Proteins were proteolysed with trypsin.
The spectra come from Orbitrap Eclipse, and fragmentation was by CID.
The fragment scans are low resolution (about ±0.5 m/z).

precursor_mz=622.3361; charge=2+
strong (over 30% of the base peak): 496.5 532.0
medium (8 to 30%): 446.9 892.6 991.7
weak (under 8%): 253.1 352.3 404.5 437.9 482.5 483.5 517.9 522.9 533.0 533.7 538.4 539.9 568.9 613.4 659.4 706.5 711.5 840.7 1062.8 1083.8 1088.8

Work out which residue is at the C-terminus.
That is tyrosine (Y).

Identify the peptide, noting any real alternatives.
(+304.21)-VSSGAWVAY
ID confidence: 99%
Other possibilities: none

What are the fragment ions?
253.1 [y2+ +AY] | 352.3 [y3+ +V] | 538.4 [y4+ +W] | 404.5 [b1+ +(+304.21)-V] | 706.5 [b5+] | 892.6 [b6+ +W] | 991.7 [b7+ +V] | 1062.8 [b8+ +A] | 613.4 [precursor-H2O++]

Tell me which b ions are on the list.
b1, b5, b6, b7 and b8.

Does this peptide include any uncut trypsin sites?
Zero missed sites.